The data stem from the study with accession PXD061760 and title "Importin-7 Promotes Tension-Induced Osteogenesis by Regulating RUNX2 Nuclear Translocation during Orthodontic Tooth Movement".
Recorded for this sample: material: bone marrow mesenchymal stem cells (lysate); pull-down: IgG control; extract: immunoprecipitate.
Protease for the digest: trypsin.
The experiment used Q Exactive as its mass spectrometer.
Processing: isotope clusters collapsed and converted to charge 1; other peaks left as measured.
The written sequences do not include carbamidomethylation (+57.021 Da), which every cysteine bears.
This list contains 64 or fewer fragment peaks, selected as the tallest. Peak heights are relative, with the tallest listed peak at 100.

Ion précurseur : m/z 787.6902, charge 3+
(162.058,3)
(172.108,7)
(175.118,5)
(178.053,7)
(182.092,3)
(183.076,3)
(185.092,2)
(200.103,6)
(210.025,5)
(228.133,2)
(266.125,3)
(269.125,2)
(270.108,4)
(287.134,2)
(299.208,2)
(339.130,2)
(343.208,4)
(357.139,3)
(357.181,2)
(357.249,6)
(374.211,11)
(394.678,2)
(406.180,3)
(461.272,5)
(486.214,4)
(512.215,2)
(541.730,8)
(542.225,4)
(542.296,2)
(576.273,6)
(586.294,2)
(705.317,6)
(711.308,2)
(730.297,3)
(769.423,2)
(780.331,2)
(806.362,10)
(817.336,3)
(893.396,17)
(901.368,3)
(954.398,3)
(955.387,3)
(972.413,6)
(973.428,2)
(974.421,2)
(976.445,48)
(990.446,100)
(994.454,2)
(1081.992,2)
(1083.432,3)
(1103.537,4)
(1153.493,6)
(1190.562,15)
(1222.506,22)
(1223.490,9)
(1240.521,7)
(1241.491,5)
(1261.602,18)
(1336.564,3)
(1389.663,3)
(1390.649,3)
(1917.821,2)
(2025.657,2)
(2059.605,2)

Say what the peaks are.
y9 at 990.446 | y12 at 1261.602 | y8 at 893.396 | y11 at 1190.562 | y3 at 374.211 | y7 at 806.362 | b11-H2O 2+ at 541.730 | b13-H2O at 1240.521 | a2 at 172.108 | b2 at 200.103 | y5 at 576.273 | y6 at 705.317 | b12-H2O at 1153.493 | b10 at 972.413 | y1 at 175.118 | b13-NH3 at 1241.491 | b3-NH3 at 270.108 | b11-NH3 2+ at 542.225 | y10 at 1103.537 | b11-NH3 at 1083.432 | y13 at 1389.663 | b4-NH3 at 357.139 | b10-H2O at 954.398 | b9-H2O at 817.336 | b2-H2O at 182.092 | b10-NH3 at 955.387 | b2-NH3 at 183.076 | internal HQ at 266.125 | b8-H2O at 730.297 | y19 2+ at 994.454 | internal PS at 185.092 | y7-H2O 2+ at 394.678 | b3-H2O at 269.125 | y9-NH3 at 973.428 | b3 at 287.134

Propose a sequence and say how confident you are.
1) QASSSSAESHQASLPSTESDQAR (confidence 99%)